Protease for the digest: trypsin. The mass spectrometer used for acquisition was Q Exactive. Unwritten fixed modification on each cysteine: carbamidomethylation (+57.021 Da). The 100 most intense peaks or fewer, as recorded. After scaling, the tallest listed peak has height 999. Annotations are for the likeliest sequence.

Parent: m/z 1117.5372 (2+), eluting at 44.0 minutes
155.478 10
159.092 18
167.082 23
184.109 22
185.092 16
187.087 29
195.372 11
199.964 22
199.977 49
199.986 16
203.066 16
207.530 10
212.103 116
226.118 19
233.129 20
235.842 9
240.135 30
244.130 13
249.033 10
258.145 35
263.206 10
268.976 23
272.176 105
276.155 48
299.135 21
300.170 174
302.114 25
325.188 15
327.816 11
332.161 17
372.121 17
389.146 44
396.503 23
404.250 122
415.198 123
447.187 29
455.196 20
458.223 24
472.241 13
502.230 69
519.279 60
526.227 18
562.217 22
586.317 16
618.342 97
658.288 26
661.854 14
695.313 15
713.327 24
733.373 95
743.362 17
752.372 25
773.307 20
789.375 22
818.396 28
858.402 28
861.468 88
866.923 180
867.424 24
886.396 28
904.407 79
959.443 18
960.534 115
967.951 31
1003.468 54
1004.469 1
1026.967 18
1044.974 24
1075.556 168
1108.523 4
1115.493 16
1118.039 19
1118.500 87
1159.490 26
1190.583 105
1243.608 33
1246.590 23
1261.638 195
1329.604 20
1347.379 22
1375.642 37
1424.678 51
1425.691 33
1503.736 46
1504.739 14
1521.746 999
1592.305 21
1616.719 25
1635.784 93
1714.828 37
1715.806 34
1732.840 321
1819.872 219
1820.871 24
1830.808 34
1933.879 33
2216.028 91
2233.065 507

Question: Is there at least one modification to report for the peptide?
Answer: No.

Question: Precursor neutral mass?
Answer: From (m/z − 1.00728) × 2 we get 2233.060 Da.

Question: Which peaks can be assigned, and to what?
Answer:
ion	m/z
immonium W	159.092
internal SP-H2O	167.082
internal PN-CO	184.109
internal SP	185.092
internal DS	203.066
internal PN	212.103
internal KD	244.130
y2-H2O	258.145
a2	272.176
y2	276.155
internal SPN	299.135
b2	300.170
internal WD	302.114
internal PYA	332.161
internal WDS	389.146
y3	404.250
b3	415.198
internal PYAD	447.187
internal DDVK	458.223
internal VDKE	472.241
b4	502.230
y4	519.279
internal PYADD	562.217
y5	618.342
b6-H2O	695.313
b6	713.327
y6	733.373
y13-H2O²⁺	752.372
y14²⁺	818.396
b15²⁺	858.402
y7	861.468
y15²⁺	866.923
y15²⁺+i	867.424
y17-NH3²⁺	959.443
y8	960.534
y17²⁺	967.951
y9	1075.556
precursor-H2O²⁺	1108.523
y10	1190.583
y11-H2O	1243.608
y11	1261.638
y12	1424.678
y12+i	1425.691
y13-H2O	1503.736
y13-H2O+i	1504.739
y13	1521.746
b14	1616.719
y14	1635.784
y15-H2O	1714.828
b15	1715.806
y15	1732.840
y16	1819.872
y16+i	1820.871
b16	1830.808

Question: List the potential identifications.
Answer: LWDSPNPYADDVKDVDKEK
Probability: 99%

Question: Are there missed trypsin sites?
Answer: 2 missed, following K13 and K17.

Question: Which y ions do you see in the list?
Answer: y2, y3, y4, y5, y6, y7, y8, y9, y10, y11, y12, y13, y14, y15, y16 and y17.

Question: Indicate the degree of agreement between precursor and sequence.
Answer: With a calculated m/z of 1117.5342, the error comes to +2.7 ppm.